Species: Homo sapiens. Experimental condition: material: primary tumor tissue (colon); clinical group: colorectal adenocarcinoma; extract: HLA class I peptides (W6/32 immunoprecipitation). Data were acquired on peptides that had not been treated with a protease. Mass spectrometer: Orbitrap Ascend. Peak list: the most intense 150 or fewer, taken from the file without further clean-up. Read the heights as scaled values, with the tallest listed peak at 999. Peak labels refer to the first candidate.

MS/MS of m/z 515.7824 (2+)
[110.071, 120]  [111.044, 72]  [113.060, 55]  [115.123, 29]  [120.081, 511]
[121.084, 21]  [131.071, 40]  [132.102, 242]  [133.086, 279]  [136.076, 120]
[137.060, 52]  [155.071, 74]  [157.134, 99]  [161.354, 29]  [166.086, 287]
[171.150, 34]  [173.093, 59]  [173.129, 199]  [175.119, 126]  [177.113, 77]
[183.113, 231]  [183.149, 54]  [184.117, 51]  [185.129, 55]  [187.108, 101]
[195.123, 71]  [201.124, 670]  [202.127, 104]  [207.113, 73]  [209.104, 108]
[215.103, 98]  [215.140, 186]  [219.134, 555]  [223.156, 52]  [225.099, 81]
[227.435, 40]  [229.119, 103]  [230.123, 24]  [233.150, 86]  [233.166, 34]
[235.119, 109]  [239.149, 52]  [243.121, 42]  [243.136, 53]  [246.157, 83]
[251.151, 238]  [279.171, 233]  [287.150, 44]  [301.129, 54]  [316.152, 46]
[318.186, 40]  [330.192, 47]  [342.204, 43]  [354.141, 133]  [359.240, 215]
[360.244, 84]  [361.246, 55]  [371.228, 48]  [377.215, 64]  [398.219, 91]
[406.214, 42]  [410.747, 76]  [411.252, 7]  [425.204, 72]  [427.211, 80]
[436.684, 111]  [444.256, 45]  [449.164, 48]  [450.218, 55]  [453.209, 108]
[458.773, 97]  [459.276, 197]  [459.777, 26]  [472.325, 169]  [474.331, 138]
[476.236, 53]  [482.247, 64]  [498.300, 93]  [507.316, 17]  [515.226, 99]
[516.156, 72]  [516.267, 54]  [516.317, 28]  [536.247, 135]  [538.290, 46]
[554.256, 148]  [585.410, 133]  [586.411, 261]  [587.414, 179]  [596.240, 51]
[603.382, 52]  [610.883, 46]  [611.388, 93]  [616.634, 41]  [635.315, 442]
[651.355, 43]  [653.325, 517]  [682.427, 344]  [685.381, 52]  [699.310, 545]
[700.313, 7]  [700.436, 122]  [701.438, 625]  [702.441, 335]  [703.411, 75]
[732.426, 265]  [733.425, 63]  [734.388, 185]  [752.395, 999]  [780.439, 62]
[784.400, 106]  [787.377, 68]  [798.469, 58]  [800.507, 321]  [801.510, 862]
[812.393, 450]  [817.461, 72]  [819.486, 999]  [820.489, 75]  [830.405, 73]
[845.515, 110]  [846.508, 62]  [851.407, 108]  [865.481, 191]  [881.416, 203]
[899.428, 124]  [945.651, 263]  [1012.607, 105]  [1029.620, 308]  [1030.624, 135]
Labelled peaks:
* 166.086 = y1+ +F
* 279.171 = y2+ +L
* 225.099 = b2+ +SH
* 354.141 = b3+ +E
* 453.209 = b4+ +V
* 554.256 = b5+ +T
* 653.325 = b6+ +V
* 752.395 = b7+ +V
* 865.481 = b8+ +L
* 536.247 = b5-H2O+
* 635.315 = b6-H2O+
* 734.388 = b7-H2O+
* 110.071 = imm(H)
* 120.081 = imm(F)
* 121.084 = imm(F) isotope
Candidate: SHEVTVVLF
Confidence: 99%
Competing matches: none
Elemental formula: C48H75N11O14
Precursor mass error: +0.7 ppm
Cleavages seen: 7 of 8
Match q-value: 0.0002
Organism: Homo sapiens
Neutral mass: 1029.550 Da
Order not shown by the fragments: S1-H2
Likely interfering peptide: EVVDLLLAR, 2+, precursor 514.31. Ions: y1+ 175.119, b2+ 229.119, y2+ 246.157, y3+ 359.240, y4+ 472.325, y5+ 585.410, y6+ 700.436